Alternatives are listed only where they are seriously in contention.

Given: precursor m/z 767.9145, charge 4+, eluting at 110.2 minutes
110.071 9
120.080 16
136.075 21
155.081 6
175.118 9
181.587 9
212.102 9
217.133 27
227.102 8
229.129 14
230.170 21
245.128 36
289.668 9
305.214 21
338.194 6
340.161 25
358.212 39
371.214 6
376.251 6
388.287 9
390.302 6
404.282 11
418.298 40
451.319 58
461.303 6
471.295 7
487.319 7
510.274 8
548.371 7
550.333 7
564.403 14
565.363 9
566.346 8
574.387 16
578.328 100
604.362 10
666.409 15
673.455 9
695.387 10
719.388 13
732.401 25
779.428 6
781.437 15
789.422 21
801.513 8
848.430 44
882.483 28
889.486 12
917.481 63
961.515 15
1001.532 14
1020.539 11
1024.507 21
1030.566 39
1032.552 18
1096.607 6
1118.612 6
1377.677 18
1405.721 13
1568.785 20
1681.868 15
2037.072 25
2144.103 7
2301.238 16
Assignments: 578.328 (b2), 917.481 (b6), 451.319 (y1), 418.298 (b1), 358.212 (int(LPF)), 1030.566 (b7), 245.128 (int(PF)), 882.483 (y5), 217.133 (int(PF-CO)), 732.401 (b4), 340.161 (int(PGGQ)), 305.214 (tag ion), 136.075 (imm(Y)), 789.422 (b5), 1568.785 (y11), 120.080 (imm(F)), 1681.868 (y12), 781.437 (y4), 666.409 (y3), 1001.532 (y6-H2O), 1405.721 (y10), 889.486 (a6), 110.071 (imm(H)), 212.102 (int(PGG)), 565.363 (y2), 510.274 (y6^2), 471.295 (int(LPFL)), 550.333 (a2), 155.081 (int(PG)), 390.302 (a1), 1118.612 (y7)
Rank 1: (+304.21)-LC(+57.02)PGGQLPFLLYGTEVHTDTNK(+304.21) (99%)
Modifications: a TMTpro tag on the N-terminus, carbamidomethylation on C2 and a TMTpro tag on K22
Molecular formula: C126[13C]14H220N30[15N]4O40S
Theoretical neutral mass: 3067.6298 Da
Precursor mass error: -0.3 ppm
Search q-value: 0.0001
Protein match: Chloride intracellular channel protein 1 (Clic1, Q9Z1Q5)
Taxon: Mus musculus
Neutral mass: 3067.629 Da
Order not fixed by the main ion series: P3-G4, P8-L10, G13-E15
Looks chimeric with: (+304.21)-VGLVQYNSDPTDEFFLR/3 at m/z 768.73, with 175.118 (y1), 461.303 (b2), 574.387 (b3), 673.455 (b4), 801.513 (b5), 1024.507 (y8)

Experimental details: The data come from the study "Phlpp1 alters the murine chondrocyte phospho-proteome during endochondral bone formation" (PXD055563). The biological material was derived from Mus musculus. Peptides were generated by digestion with trypsin. Note that the instrument was Orbitrap Fusion Lumos.